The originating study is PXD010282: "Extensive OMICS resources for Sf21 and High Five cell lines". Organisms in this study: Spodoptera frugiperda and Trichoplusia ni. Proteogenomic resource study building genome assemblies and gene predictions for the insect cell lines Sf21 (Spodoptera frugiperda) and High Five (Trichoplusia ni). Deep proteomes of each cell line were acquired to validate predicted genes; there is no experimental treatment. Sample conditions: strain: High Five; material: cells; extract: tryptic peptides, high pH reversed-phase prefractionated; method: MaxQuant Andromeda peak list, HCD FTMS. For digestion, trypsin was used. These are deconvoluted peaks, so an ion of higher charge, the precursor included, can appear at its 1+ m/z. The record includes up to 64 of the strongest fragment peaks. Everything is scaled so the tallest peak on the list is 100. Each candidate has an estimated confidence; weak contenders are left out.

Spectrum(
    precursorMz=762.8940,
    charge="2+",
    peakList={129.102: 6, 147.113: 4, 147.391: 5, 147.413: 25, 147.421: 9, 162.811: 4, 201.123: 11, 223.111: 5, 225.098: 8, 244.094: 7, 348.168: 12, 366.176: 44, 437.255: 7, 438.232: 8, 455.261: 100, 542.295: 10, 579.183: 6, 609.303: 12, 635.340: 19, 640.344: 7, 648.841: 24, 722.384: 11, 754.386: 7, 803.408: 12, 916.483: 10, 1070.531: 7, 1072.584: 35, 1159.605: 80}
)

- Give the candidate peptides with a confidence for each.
  * DLHSGVLFNSPPNK, probability 0.99

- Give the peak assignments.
  - 455.261: y4
- 1159.605: y11
- 366.176: b3
- 1072.584: y10
- 648.841: y12^2
- 609.303: b6
- 803.408: y7
- 348.168: b3-H2O
- 201.123: a2
- 722.384: b7
- 542.295: y5
- 916.483: y8
- 438.232: y4-NH3
- 225.098: int. HS
- 754.386: parent-NH3^2
- 1070.531: b10
- 437.255: y4-H2O
- 129.102: y1-H2O
- 147.113: y1

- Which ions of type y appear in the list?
  y1, y4, y5, y7, y8, y10, y11 and y12.

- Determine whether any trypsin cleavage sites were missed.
  No missed sites.

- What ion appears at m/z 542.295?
  m/z 542.295 corresponds to y5, i.e. the last 5 residues (SPPNK), charge 1+.

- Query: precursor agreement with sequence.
  By calculation the m/z is 762.8939, which means an error of +0.1 ppm.